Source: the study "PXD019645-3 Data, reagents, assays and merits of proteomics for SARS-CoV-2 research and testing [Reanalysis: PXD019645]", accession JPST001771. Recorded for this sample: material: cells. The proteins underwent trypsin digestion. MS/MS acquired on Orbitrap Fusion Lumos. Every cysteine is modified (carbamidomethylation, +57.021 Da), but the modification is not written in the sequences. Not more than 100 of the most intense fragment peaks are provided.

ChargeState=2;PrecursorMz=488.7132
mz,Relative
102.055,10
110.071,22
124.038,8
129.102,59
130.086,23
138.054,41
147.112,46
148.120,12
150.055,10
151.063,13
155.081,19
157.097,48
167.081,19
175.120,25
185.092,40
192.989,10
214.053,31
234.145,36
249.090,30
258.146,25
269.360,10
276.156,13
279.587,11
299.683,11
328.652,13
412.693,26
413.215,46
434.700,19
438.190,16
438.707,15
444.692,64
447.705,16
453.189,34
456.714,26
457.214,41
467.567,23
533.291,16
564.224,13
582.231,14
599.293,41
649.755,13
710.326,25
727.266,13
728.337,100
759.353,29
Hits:
1. TM(ox)EWHEK [very high]
Formula: C42H61N11O14S
Bond coverage: 6 of 6
Precursor neutral mass: 975.412 Da
Order taken from the database: none
Peak identities:
- 728.34: y5+
- 129.10: y1-H2O+
- 147.11: y1+
- 413.22: y3+
- 599.29: y4+
- 185.09: b2-CH4SO+
- 453.19: internal-EWH
- 249.09: b2+
- 456.71: prec-CH4SO++
- 710.33: y5-H2O+
- 258.15: y2-H2O+
- 130.09: y1-NH3+
- 110.07: imm. H
- 438.19: y6++
- 582.23: internal-EWHE
- 276.16: y2+
- 102.06: imm. E